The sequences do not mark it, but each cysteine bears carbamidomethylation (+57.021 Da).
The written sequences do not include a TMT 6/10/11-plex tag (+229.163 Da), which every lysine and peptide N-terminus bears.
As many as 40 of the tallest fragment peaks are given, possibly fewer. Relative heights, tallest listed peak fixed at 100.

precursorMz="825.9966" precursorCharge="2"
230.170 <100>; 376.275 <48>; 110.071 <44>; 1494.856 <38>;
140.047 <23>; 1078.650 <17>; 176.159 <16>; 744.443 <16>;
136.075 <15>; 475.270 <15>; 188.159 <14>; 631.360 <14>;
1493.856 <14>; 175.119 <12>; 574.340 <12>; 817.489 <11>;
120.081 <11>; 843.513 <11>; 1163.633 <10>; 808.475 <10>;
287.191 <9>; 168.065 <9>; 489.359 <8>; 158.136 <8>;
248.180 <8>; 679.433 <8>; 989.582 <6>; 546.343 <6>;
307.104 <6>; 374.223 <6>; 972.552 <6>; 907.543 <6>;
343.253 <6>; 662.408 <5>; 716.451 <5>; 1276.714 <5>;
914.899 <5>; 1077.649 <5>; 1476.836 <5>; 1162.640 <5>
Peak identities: 230.170: intact tag; 287.191: b1; 374.223: b2; 376.275: y1; 475.270: b3; 489.359: y2; 546.343: a4; 574.340: b4; 631.360: b5; 662.408: y3-NH3; 679.433: y3; 716.451: a6; 744.443: b6; 808.475: y4; 843.513: b7; 907.543: y5; 972.552: b8; 1077.649: y7
Candidate: GSTVGLVEW[+3.9949]IK
Match probability: 90%
Also possible: none in contention
Mods: oxidation to kynurenine on W9; Formula: C70[13C]8H129N15[15N]2O21; Calculated monoisotopic mass: 1649.9758 Da; Precursor mass error: +1.7 ppm; Share of listed intensity explained: 50%; From protein: RNA helicase (NEMVEDRAFT_v1g95706, A7RWA7); Location: 362-372; Residues whose order the peaks leave open: none

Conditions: The sample analysed here came from Nematostella vectensis. Sample conditions: material: decellularized mesoglea (extracellular matrix). Proteins were proteolysed with trypsin. Tandem mass spectra were obtained on Q Exactive.